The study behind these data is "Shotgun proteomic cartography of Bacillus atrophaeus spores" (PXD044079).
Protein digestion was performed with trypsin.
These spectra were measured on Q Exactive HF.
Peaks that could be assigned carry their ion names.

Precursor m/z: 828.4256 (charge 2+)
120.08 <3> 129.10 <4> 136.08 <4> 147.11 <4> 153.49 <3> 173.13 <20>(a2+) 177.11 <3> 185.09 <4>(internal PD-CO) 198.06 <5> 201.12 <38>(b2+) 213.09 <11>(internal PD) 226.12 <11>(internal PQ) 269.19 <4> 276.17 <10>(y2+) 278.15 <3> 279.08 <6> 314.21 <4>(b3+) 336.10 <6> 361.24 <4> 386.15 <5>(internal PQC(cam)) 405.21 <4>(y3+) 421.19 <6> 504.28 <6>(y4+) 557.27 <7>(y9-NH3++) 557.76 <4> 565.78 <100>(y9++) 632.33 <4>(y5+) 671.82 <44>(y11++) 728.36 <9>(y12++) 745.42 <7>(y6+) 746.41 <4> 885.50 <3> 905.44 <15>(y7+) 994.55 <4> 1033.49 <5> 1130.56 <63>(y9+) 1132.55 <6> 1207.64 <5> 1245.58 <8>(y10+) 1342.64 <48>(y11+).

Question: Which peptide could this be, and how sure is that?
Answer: SLIPDPQC(cam)LQVETR - 0.99

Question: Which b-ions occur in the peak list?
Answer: b2 and b3.

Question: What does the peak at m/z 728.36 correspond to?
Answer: m/z 728.36, ion y12++, the last 12 residues (IPDPQCLQVETR), charge 2+.

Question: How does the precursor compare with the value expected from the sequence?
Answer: m/z (calc) = 828.4247; error = +1.1 ppm.